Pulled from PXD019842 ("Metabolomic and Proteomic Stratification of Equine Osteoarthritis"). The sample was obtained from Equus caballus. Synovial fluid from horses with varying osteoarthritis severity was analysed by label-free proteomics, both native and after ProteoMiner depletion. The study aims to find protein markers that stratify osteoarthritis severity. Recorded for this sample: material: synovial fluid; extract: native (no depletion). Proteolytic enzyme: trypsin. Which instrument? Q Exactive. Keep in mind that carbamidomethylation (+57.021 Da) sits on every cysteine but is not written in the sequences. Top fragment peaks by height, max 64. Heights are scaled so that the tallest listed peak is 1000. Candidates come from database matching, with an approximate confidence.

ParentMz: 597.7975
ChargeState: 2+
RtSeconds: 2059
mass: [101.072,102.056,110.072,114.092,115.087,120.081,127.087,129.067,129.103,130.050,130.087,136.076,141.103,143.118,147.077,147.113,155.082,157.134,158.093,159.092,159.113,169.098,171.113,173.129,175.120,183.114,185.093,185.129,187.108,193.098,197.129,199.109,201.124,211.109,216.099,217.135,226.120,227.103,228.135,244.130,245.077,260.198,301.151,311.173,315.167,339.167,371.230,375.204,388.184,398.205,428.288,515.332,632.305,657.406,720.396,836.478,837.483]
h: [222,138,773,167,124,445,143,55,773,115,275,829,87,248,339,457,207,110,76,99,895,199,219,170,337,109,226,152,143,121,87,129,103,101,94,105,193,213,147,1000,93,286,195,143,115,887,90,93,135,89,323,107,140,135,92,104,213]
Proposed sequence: DKAFTPFSGPQ
Est. probability: 98%
PTMs: none
Elemental formula: C55H79N13O17
Theoretical neutral mass: 1193.5717 Da
Intensity explained: 23%
Bonds covered: 6 of 10
From protein: Xaa-Pro dipeptidase (PEPD, A0A9L0TT35)
Organism: Equus caballus
Order not shown by the fragments: D1-K2, F4-T5, P6-F7, G9-P10
Annotation: y1 147.077 | y3 301.151 | y4 388.184 | y6 632.305 | b2 244.130 | b3 315.167 | y1-H2O 129.067 | y1-NH3 130.050 | b2-H2O 226.120 | b2-NH3 227.103 | Q immonium 101.072 | F immonium 120.081